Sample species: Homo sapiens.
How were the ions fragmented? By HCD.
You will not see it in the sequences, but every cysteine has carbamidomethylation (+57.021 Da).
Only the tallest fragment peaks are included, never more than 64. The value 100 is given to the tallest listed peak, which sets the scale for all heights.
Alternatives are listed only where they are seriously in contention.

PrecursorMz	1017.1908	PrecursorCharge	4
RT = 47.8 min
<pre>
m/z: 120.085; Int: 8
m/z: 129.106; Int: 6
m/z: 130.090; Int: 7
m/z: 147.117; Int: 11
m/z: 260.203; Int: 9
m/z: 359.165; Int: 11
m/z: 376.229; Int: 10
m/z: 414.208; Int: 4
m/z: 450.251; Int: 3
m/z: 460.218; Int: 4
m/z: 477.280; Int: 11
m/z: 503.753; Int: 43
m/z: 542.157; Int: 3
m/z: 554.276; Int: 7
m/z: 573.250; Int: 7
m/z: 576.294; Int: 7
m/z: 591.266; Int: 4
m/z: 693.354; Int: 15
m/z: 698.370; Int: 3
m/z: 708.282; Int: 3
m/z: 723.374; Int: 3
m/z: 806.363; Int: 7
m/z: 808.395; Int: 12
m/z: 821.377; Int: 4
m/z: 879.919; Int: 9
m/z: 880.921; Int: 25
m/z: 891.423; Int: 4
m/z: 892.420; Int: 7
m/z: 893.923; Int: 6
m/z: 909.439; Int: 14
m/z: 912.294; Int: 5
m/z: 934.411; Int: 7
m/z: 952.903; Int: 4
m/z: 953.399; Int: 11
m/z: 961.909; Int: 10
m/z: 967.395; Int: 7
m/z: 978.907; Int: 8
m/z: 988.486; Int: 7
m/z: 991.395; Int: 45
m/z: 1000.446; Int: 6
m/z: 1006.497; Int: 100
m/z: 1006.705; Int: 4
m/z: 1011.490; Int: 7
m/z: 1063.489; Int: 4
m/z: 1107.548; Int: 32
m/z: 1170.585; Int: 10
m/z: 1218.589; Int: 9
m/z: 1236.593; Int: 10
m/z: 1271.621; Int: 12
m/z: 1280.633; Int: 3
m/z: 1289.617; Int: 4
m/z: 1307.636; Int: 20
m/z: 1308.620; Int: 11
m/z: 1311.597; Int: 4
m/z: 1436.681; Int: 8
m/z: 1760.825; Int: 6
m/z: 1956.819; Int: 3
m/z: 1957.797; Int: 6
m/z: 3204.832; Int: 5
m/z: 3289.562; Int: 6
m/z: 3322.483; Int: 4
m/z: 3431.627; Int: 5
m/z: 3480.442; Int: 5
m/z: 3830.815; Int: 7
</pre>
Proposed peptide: EQFEKYQEQHSVMCKICEQFEAETPTDSETTQK
Confidence: 60%
Identified fragments:
  693.354 y6
  891.423 y8-H2O